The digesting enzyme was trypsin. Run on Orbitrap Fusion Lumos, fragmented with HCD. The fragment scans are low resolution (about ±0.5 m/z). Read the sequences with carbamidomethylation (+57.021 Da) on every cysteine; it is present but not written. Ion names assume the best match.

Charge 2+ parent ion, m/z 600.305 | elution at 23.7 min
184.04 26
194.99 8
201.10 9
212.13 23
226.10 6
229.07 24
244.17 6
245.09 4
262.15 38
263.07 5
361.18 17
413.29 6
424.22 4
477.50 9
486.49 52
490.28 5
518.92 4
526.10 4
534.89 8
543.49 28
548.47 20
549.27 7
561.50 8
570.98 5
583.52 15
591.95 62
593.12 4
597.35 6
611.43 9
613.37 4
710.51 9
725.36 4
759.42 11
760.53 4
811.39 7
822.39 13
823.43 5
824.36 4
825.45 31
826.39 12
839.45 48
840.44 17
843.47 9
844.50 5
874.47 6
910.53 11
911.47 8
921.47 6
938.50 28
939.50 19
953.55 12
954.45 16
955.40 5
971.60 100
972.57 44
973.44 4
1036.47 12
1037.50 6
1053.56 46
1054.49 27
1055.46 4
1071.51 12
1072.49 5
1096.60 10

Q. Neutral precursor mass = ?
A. 1198.595 Da, from (m/z − 1.00728) × 2.

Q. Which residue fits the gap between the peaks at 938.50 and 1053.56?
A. A difference of 115.06 is observed; it matches aspartate (D), residue mass 115.03.

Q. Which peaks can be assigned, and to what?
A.
262.15: y2+
361.18: y3+
490.28: y4+
759.42: y6+
874.47: y7+
971.60: y8+
486.49: y8++
543.49: y9++
229.07: b2+
597.35: b5+
710.51: b6+
839.45: b7+
938.50: b8+
1053.56: b9+
244.17: y2-H2O+
953.55: y8-H2O+
954.45: y8-NH3+
477.50: y8-H2O++
212.13: b2-NH3+
424.22: b4-NH3+
822.39: b7-NH3+
921.47: b8-NH3+
1036.47: b9-NH3+
201.10: a2+
413.29: a4+
811.39: a7+
910.53: a8+
760.53: y6+ M+1
823.43: b7-NH3+ M+1
840.44: b7+ M+1
939.50: b8+ M+1
955.40: y8-NH3+ M+1
972.57: y8+ M+1
1037.50: b9-NH3+ M+1
1054.49: b9+ M+1

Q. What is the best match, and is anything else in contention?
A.
1. NNPDRLEVDK 99%

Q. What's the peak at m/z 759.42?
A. Peak at m/z 759.42, assigned y6+: the last 6 residues (RLEVDK), charge 1+.